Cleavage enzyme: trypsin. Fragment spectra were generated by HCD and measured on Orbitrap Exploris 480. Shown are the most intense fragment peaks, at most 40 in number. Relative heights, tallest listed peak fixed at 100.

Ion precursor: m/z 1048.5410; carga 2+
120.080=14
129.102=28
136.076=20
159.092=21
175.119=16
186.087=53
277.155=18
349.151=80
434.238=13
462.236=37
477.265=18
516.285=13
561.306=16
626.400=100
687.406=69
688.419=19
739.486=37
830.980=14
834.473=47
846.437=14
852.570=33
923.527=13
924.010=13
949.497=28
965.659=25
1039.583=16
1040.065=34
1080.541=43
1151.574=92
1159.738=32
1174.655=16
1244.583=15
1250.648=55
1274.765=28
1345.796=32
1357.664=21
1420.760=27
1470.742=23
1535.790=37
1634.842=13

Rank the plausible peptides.
  GQYLVDGLVAMDFPLSSGVK	99%

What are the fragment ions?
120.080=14 imm F
129.102=28 y1-H2O
136.076=20 imm Y
159.092=21 unassigned
175.119=16 unassigned
186.087=53 b2
277.155=18 YL internal
349.151=80 b3
434.238=13 a4
462.236=37 b4
477.265=18 y5
516.285=13 unassigned
561.306=16 b5
626.400=100 unassigned
687.406=69 y7
688.419=19 unassigned
739.486=37 unassigned
830.980=14 unassigned
834.473=47 y8
846.437=14 b8
852.570=33 unassigned
923.527=13 unassigned
924.010=13 unassigned
949.497=28 y9
965.659=25 unassigned
1039.583=16 unassigned
1040.065=34 unassigned
1080.541=43 y10
1151.574=92 y11
1159.738=32 unassigned
1174.655=16 unassigned
1244.583=15 b12-H2O
1250.648=55 y12
1274.765=28 unassigned
1345.796=32 unassigned
1357.664=21 unassigned
1420.760=27 y14
1470.742=23 unassigned
1535.790=37 y15
1634.842=13 y16

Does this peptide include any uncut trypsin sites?
None.

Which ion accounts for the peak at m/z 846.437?
What appears at m/z 846.437 is b8, namely the first 8 residues (GQYLVDGL), charge 1+.

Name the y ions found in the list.
y5, y7, y8, y9, y10, y11, y12, y14, y15 and y16.